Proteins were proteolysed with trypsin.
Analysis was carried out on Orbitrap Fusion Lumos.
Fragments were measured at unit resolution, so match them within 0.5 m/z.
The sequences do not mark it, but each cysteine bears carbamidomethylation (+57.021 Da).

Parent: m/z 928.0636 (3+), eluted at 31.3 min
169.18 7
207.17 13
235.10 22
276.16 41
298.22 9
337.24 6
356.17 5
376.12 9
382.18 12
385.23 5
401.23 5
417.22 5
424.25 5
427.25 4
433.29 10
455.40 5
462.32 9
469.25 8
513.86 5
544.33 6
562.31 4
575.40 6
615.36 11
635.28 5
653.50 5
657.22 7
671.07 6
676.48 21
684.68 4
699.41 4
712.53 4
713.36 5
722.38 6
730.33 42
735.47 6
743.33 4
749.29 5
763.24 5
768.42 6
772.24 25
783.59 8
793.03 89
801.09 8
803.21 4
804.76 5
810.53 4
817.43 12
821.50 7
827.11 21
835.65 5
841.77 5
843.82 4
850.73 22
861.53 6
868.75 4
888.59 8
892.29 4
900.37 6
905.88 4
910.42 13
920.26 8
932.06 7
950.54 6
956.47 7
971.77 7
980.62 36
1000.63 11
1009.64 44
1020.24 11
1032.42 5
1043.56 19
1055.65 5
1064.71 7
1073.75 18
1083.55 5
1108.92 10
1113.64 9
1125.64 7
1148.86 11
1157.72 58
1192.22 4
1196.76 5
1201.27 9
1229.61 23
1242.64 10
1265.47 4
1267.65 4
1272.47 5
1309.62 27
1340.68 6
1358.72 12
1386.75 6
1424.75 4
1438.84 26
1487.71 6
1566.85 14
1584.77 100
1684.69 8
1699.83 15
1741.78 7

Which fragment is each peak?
{"207.17": "a2", "235.10": "b2", "276.16": "y2", "382.18": "b3", "462.32": "y4", "469.25": "b4", "575.40": "y5", "615.36": "y11++", "676.48": "y6", "772.24": "y21+++", "793.03": "y14++", "850.73": "y15++", "910.42": "y8-H2O", "920.26": "b9", "932.06": "y16++", "980.62": "y17++", "1043.56": "y9", "1073.75": "y19++", "1083.55": "b10", "1108.92": "y20++", "1148.86": "y21-H2O++ or y21-NH3++", "1157.72": "y21++", "1196.76": "b22++", "1201.27": "y22++", "1229.61": "y11", "1340.68": "y12-H2O", "1358.72": "y12", "1424.75": "b13", "1487.71": "y13", "1584.77": "y14", "1699.83": "y15"}

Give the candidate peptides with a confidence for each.
1) YAFSPAEGPYDPEEADDHDTIADTR [99%]

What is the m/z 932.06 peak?
m/z 932.06 corresponds to y16++, i.e. the last 16 residues (YDPEEADDHDTIADTR), charge 2+.

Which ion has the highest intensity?
The m/z 1584.77 peak is y14, meaning the last 14 residues (PEEADDHDTIADTR), charge 1+.

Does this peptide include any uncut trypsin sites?
None present.

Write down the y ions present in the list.
y2, y4, y5, y6, y9, y11, y12, y13, y14, y15, y16, y17, y19, y20, y21 and y22.